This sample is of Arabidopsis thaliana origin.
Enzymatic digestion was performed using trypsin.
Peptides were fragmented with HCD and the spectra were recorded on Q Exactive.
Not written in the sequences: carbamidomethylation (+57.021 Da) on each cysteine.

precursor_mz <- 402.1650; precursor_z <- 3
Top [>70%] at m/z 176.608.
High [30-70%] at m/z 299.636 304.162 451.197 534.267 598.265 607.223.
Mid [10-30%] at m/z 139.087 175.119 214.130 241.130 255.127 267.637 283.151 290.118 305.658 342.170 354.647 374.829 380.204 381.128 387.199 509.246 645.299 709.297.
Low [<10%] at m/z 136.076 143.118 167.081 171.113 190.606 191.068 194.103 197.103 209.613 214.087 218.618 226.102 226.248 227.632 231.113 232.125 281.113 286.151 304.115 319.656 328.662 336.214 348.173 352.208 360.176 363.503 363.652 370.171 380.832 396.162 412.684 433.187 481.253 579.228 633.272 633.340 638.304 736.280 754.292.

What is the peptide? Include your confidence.
GRS(ph)PEFM(ox)ER
Posterior probability: 0.99
Other possibilities: none

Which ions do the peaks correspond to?
y(3) at 451.197, y(4) at 598.265, y(4)-64 at 534.267, y(4)(2+) at 299.636, b(5) at 607.223, y(2) at 304.162, b(2) at 214.130, y(3)-64 at 387.199, b(3) at 381.128, y(5)-18 at 709.297, b(5)-98 at 509.246, b(4)-98 at 380.204, b(3)-98 at 283.151, y(1) at 175.119, b(5)-98(2+) at 255.127, y(4)-64(2+) at 267.637, b(5)(2+) at 304.115, prec-64(3+) at 380.832, prec-18(3+) at 396.162, a(5) at 579.228, b(2)-17 at 197.103, y(3)(2+) at 226.102, y(2)-18 at 286.151, y(3)-64(2+) at 194.103, b(4)-98(2+) at 190.606, y(6)(2+) at 412.684, y(3)-18 at 433.187, b(6) at 754.292, b(3)(2+) at 191.068, b(6)-18 at 736.280, b(6)-98(2+) at 328.662

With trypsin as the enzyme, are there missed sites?
n = 1; after R2.

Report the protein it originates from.
PEARLI 4 protein (pEARLI 4, Q39177), residues 300 to 308; number of other genes with the same peptide: 1.

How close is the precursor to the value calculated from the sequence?
The calculated value is m/z 402.1654, and the resulting error is -1.0 ppm.